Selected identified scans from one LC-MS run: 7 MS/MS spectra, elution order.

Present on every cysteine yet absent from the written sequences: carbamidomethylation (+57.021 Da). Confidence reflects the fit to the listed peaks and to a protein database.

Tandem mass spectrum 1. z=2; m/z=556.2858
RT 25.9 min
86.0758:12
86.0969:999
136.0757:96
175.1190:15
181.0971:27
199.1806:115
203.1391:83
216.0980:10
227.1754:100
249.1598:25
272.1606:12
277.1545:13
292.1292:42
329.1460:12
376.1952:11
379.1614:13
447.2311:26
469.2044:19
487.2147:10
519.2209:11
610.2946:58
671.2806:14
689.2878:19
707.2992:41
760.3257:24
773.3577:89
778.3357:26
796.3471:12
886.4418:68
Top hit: YQSSTASALIA - 90%
Modified residues: none
Backbone bonds with an ion: 4 of 10
Annotated peaks: 86.0969 imm L/I, 136.0757 imm Y, 203.1391 y2, 216.0980 int(QS), 272.1606 int(SAL), 292.1292 b2, 379.1614 b3, 707.2992 b7-H2O, 778.3357 b8-H2O, 796.3471 b8
Apparently also in the isolation window: LLIYYASNR/2 at m/z 556.81, with 175.1190 y1, 227.1754 b2, 376.1952 y3, 447.2311 y4, 610.2946 y5, 773.3577 y6, 886.4418 y7

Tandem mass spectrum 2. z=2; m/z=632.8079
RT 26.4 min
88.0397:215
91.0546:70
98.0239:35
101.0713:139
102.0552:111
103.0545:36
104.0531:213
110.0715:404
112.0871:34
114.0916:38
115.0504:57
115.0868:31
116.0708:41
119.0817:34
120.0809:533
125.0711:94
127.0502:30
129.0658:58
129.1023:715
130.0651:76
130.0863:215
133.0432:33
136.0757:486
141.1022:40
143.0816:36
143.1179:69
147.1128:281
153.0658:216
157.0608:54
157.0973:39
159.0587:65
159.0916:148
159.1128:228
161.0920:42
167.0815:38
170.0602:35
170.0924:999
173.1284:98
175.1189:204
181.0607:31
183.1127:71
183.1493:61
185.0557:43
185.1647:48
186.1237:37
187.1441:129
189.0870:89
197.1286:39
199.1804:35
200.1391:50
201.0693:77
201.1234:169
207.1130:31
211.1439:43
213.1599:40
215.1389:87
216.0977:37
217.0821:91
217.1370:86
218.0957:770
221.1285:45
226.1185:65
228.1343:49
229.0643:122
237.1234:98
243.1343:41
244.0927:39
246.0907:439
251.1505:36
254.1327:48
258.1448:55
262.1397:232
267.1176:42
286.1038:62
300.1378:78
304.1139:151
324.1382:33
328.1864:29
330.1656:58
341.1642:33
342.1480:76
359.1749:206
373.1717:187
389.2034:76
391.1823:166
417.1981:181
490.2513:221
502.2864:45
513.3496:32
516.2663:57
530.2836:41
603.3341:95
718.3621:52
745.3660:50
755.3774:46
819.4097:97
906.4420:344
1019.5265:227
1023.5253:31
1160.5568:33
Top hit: NMLSTDIVEDK - 99%
Modified residues: none
Backbone bonds with an ion: 9 of 10
Annotated peaks: 88.0397 imm D, 102.0552 imm E, 104.0531 imm M, 129.1023 y1-H2O, 130.0863 y1-NH3, 147.1128 y1, 218.0957 a2, 229.0643 b2-NH3, 246.0907 b2, 262.1397 y2, 286.1038 int(STD-H2O), 304.1139 int(STD), 328.1864 int(DIV), 330.1656 int(TDI), 341.1642 b3-H2O, 342.1480 b3-NH3, 359.1749 b3, 373.1717 y3-H2O, 391.1823 y3, 417.1981 int(LSTD), 490.2513 y4, 603.3341 y5, 718.3621 y6, 819.4097 y7, 906.4420 y8, 1019.5265 y9

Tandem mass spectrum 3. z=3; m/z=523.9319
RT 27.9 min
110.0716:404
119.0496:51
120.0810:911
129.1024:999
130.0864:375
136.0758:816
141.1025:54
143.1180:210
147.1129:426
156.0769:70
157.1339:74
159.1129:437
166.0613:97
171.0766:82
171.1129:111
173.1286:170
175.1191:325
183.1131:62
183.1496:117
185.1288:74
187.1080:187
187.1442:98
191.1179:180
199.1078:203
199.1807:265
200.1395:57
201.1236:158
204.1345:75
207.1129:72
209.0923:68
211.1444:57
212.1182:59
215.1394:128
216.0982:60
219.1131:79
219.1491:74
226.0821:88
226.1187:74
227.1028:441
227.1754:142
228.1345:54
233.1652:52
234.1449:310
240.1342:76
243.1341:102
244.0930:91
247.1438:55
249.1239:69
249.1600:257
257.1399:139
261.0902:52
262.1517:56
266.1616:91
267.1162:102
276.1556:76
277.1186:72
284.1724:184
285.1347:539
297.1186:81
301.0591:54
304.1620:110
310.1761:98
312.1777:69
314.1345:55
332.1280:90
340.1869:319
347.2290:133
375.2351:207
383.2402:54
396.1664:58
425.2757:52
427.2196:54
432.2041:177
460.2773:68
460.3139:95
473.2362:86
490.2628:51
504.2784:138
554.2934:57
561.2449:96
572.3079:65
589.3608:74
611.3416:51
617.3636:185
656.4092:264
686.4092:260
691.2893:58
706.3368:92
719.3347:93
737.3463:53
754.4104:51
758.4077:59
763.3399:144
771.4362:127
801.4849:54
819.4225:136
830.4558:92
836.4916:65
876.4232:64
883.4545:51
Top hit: KTNEYTLMEAIEK - 90%
Modified residues: none
Backbone bonds with an ion: 5 of 12
Annotated peaks: 129.1024 y1-H2O, 130.0864 y1-NH3, 136.0758 imm Y, 147.1129 y1, 276.1556 y2, 460.2773 y4, 473.2362 b4, 719.3347 b6-H2O, 737.3463 b6

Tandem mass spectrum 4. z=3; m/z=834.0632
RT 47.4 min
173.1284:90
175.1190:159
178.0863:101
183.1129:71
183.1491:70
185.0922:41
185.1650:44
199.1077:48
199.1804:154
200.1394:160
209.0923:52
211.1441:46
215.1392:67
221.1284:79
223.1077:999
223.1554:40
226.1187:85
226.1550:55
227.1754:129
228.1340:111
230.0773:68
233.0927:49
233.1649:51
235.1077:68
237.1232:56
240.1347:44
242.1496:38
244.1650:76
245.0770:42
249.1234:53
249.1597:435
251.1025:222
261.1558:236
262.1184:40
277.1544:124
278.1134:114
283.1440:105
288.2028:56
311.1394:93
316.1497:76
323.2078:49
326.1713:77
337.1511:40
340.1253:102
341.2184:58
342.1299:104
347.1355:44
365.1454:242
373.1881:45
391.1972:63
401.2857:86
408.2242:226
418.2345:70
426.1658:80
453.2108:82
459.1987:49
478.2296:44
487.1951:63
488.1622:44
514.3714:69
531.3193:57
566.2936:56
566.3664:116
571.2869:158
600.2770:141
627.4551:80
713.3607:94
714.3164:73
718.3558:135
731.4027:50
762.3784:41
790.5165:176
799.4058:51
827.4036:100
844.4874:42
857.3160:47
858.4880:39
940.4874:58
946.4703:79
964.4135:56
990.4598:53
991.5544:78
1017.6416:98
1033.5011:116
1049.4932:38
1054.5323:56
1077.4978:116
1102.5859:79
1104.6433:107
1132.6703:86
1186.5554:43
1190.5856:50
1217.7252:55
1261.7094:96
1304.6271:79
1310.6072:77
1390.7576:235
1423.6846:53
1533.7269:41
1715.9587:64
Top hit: SYNLFSDHLINYSIDFYFNK - 99%
Modified residues: none
Backbone bonds with an ion: 13 of 19
Annotated peaks: 223.1077 a2, 233.0927 b2-H2O, 251.1025 b2, 261.1558 y2, 316.1497 int(SID), 337.1511 a3, 340.1253 int(SDH), 341.2184 int(LIN), 347.1355 b3-H2O, 365.1454 b3, 391.1972 y3-NH3, 408.2242 y3, 426.1658 int(DFY), 453.2108 int(SDHL), 478.2296 b4, 487.1951 int(FSDH), 571.2869 y4, 718.3558 y5, 946.4703 y7, 964.4135 b8, 1033.5011 y8, 1077.4978 b9, 1190.5856 b10, 1304.6271 b11, 1310.6072 y10, 1423.6846 y11
Apparently also in the isolation window: YIEEDNLYLLIIR/2 at m/z 833.96, with 175.1190 y1, 277.1544 b2, 288.2028 y2, 401.2857 y3, 514.3714 y4, 627.4551 y5, 790.5165 y6, 1017.6416 y8, 1132.6703 y9, 1261.7094 y10, 1390.7576 y11

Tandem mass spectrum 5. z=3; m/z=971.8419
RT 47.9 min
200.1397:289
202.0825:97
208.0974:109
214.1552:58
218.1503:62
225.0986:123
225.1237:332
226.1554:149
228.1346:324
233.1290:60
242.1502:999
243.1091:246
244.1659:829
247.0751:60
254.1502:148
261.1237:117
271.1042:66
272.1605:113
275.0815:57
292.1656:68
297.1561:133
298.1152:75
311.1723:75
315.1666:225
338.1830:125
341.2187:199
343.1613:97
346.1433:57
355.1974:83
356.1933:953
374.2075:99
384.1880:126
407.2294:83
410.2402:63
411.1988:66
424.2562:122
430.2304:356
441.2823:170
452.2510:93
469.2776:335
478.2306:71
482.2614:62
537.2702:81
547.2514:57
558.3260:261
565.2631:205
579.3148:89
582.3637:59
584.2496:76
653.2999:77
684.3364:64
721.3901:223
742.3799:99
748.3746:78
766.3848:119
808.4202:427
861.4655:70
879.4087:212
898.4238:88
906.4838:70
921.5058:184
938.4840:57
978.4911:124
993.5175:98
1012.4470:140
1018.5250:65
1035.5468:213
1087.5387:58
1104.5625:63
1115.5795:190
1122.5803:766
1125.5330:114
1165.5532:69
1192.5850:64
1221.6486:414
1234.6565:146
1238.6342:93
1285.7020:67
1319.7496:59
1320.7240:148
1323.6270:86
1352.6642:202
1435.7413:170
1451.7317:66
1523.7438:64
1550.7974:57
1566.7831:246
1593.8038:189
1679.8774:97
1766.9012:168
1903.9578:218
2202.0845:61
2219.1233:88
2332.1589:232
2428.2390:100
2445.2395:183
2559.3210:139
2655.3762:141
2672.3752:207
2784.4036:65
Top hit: IQNLLNNSLHSIMDVVSNLSYKGEPK - 99%
Modified residues: none
Backbone bonds with an ion: 19 of 25
Annotated peaks: 200.1397 int(NL-CO), 202.0825 int(NS), 214.1552 a2, 225.0986 int(HS), 225.1237 b2-NH3, 226.1554 y2-H2O, 228.1346 int(NL), 242.1502 b2, 243.1091 int(QN), 244.1659 y2, 247.0751 int(MD), 292.1656 int(YK), 297.1561 int(NSL-H2O), 315.1666 int(NSL), 338.1830 b3-H2O, 341.2187 int(NLL), 346.1433 int(MDV), 355.1974 y3-H2O, 356.1933 b3, 430.2304 y4, 441.2823 a4, 452.2510 b4-NH3, 469.2776 b4, 478.2306 int(NLSY), 558.3260 y5, 582.3637 b5, 721.3901 y6, 808.4202 y7, 921.5058 y8, 1018.5250 y9-NH3, 1035.5468 y9, 1104.5625 y10-H2O, 1122.5803 y10, 1221.6486 y11, 1234.6565 b11, 1320.7240 y12, 1435.7413 y13, 1566.7831 y14, 1593.8038 b14, 1679.8774 y15, 1766.9012 y16, 1903.9578 y17, 2332.1589 y21, 2428.2390 y22-NH3, 2445.2395 y22, 2672.3752 y24

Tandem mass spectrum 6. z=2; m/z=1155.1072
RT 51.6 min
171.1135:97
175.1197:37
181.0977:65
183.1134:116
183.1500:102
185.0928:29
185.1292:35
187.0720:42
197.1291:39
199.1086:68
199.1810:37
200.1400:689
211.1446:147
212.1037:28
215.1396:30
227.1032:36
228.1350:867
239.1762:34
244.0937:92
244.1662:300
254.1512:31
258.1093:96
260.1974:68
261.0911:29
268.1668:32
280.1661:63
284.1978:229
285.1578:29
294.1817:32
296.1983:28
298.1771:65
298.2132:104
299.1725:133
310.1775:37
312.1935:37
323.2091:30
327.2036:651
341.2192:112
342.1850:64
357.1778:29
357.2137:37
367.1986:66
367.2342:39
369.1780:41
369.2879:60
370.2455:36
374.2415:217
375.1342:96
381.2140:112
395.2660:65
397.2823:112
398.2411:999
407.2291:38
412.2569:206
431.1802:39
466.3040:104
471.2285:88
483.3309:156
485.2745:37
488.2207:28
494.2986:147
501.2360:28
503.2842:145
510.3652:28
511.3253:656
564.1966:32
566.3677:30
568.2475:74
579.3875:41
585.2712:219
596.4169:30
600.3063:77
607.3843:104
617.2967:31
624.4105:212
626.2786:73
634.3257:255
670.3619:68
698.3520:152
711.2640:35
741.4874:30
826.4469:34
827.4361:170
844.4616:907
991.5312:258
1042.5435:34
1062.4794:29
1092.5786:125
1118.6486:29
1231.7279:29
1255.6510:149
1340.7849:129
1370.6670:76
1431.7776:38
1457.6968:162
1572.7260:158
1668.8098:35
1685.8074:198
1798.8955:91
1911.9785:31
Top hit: NIVALIIDSDYTFPLMENIK - 99%
Modified residues: none
Backbone bonds with an ion: 16 of 19
Annotated peaks: 171.1135 int(VA), 183.1500 int(PL-CO), 185.1292 int(AL), 200.1400 a2, 211.1446 int(PL), 228.1350 b2, 244.0937 int(EN), 260.1974 y2, 261.0911 int(ME), 284.1978 int(IVA), 298.2132 int(ALI), 310.1775 b3-NH3, 327.2036 b3, 342.1850 int(PLM), 357.1778 int(ENI), 357.2137 y3-NH3, 370.2455 a4, 374.2415 y3, 375.1342 int(MEN), 381.2140 b4-NH3, 397.2823 int(IVAL), 398.2411 b4, 431.1802 int(IDSD), 471.2285 int(PLME), 483.3309 a5, 485.2745 y4-H2O, 488.2207 int(LMEN), 494.2986 b5-NH3, 503.2842 y4, 511.3253 b5, 585.2712 int(PLMEN), 596.4169 a6, 607.3843 b6-NH3, 617.2967 y5-NH3, 624.4105 b6, 634.3257 y5, 698.3520 int(PLMENI), 826.4469 y7-H2O, 827.4361 y7-NH3, 844.4616 y7, 991.5312 y8, 1092.5786 y9, 1255.6510 y10, 1370.6670 y11, 1457.6968 y12, 1572.7260 y13, 1685.8074 y14, 1798.8955 y15, 1911.9785 y16

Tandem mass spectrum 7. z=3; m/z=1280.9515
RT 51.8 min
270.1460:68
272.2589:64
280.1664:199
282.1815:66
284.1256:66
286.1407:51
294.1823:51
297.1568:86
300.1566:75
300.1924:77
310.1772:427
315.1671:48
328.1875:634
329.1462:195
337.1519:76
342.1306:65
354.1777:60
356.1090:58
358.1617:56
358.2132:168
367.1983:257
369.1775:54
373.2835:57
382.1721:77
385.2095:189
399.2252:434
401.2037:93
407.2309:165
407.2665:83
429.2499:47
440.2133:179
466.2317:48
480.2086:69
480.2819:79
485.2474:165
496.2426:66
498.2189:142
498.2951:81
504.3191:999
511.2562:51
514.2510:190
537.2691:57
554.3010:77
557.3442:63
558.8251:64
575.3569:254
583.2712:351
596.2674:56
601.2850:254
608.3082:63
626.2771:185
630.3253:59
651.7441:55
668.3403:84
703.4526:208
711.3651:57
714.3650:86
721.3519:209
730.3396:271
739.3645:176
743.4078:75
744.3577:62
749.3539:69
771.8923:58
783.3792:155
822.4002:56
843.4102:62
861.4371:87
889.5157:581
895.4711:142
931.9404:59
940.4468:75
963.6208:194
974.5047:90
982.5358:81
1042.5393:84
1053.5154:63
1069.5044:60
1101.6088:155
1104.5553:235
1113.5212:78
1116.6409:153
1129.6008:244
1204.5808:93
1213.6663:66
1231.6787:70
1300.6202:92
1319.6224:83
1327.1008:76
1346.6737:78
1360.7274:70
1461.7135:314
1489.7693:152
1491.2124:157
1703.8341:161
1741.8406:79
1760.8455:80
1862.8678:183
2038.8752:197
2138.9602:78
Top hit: [+42.0106]-ATLADSFLKDLEDLEFEDEEEENNIGEKAPFIK - 90%
Modified residues: acetylation on the N-terminus
Backbone bonds with an ion: 14 of 32
Annotated peaks: 297.1568 int(GEK-H2O), 300.1566 int(LAD), 300.1924 a3, 310.1772 b3-H2O, 315.1671 int(GEK), 328.1875 b3, 358.1617 int(DLE), 358.2132 int(PFI), 399.2252 b4, 401.2037 int(TLAD), 407.2665 y3, 429.2499 int(APFI), 496.2426 b5-H2O, 504.3191 y4, 514.2510 b5, 558.8251 y10(2+), 575.3569 y5, 583.2712 b6-H2O, 601.2850 b6, 703.4526 y6, 730.3396 b7-H2O, 861.4371 b8, 889.5157 y8, 1069.5044 y18(2+), 1104.5553 b10, 1116.6409 y10, 1213.6663 y11-NH3, 1461.7135 b13, 1703.8341 b15

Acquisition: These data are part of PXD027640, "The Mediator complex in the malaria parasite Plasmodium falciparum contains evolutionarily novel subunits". The sample was prepared from Plasmodium falciparum 3D7. The study asks whether Plasmodium falciparum has a Mediator complex. It identifies interaction partners of the conserved Mediator subunit PfMed31 by co-immunoprecipitation of HA-tagged PfMed31 from parasites, followed by mass spectrometry. Only one pull-down run is deposited. Recorded for this sample: strain: 3D7; genotype: PfMed31 HA-tagged; treatment: bait: PfMed31-HA. Digested with trypsin. The spectra were recorded on Q Exactive.